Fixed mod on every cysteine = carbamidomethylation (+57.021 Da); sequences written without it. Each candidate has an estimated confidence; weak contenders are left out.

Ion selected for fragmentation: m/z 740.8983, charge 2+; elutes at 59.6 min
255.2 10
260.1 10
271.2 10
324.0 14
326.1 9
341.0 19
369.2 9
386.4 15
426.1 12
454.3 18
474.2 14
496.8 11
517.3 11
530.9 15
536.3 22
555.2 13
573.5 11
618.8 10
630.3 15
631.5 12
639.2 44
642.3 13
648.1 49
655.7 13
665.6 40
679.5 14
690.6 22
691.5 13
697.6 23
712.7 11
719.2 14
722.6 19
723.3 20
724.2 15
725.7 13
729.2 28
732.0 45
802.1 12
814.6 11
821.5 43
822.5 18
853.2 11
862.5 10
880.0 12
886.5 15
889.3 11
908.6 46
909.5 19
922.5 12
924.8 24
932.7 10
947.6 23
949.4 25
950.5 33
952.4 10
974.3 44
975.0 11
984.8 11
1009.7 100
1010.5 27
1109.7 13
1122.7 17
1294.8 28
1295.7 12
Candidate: SVN[Deamidated]GLTSGVEYLLK
Chance of being right: 0.95
Modified residues: deamidation on N3 | Molecular formula: C66H109N15O23 | Source protein: Dihydrolipoyl dehydrogenase (Q04933) | Residues: 100-113 | Taxon: Trypanosoma brucei
Assignments:
  260.1 y2
  536.3 y4
  665.6 y5
  821.5 y7
  908.6 y8
  1009.7 y9
  1122.7 y10
  1294.8 y12
  648.1 y12^2
  697.6 y13^2
  454.3 b5-18
  642.3 b7-18
  732.0 precursor-18^2
  822.5 y7 iso1
  909.5 y8 iso1
  1010.5 y9 iso1
  1295.7 y12 iso1

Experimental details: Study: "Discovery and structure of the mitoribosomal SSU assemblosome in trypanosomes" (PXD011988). In terms of species, the sample is from Trypanosoma brucei brucei TREU927. Recorded for this sample: strain: TREU927; material: affinity-purified mitoribosomal small subunit assembly intermediate. Proteins were subjected to digestion with trypsin. Acquired on LTQ Orbitrap Elite. MS2 resolution: low (0.5 m/z tolerance).